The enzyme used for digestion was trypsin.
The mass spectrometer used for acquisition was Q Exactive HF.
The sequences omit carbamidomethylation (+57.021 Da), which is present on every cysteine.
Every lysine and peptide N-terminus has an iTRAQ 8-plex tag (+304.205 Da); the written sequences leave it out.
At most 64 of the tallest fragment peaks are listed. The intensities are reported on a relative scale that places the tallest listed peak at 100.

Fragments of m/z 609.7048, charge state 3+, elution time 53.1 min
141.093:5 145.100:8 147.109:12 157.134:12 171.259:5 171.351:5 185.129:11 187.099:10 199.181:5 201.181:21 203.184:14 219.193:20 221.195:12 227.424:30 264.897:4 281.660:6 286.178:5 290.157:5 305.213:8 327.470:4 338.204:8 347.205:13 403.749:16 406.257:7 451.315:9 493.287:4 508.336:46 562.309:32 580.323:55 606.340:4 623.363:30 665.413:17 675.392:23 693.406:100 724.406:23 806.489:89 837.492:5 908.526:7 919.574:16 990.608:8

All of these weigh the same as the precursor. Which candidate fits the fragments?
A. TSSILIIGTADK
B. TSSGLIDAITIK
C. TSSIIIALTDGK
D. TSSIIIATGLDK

Answer: C, TSSIIIALTDGK. Tally of matched b and y ions: 8 for A, 4 for B, 13 for C and 10 for D.

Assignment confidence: 99%
Fragment annotation: int IA-CO at 157.134, int IA at 185.129, cleaved tag at 305.213, b1 at 406.257, y1 at 451.315, b2 at 493.287, y2 at 508.336, b3-H2O at 562.309, b3 at 580.323, y3-NH3 at 606.340, y3 at 623.363, a4 at 665.413, b4-H2O at 675.392, b4 at 693.406, y4 at 724.406, b5 at 806.489, y5 at 837.492, y6 at 908.526, b6 at 919.574, b7 at 990.608